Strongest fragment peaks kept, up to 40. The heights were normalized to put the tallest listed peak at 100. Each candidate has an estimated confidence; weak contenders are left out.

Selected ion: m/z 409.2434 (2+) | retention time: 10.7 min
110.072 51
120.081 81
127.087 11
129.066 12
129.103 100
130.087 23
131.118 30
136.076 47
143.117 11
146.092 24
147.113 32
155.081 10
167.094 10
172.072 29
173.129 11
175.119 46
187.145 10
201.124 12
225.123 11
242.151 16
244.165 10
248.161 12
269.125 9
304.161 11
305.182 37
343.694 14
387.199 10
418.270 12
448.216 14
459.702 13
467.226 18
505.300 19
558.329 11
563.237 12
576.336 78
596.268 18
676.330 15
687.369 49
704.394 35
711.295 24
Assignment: IQASIGTK (99%)
Modified residues: none
Elemental formula: C35H64N10O12
Monoisotopic mass: 816.4705 Da
Mass error: +2.1 ppm
Protein match: T-complex protein 1 subunit gamma (CCT3, P39077)
Residues: 155-162
Order not shown by the fragments: none
Matched peaks:
129.10 y1-H2O
130.09 y1-NH3
147.11 y1
201.12 y4-NH3^2
225.12 b2-NH3
242.15 b2
248.16 y2
305.18 y3
343.69 y7-H2O^2
418.27 y4
505.30 y5
558.33 y6-H2O
576.34 y6
687.37 y7-NH3
704.39 y7

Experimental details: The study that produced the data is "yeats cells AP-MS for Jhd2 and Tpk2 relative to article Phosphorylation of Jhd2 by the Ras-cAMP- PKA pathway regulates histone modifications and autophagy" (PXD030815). Source organism: Saccharomyces cerevisiae. The sample: material: affinity-purified protein complexes from cell lysate; medium: YPD rich medium; time: grown to OD600 1.0; extract: anti-FLAG or IgG bead affinity purification, on-bead trypsin digest. Protein cleavage by trypsin. Instrument = Q Exactive HF; fragmentation = HCD.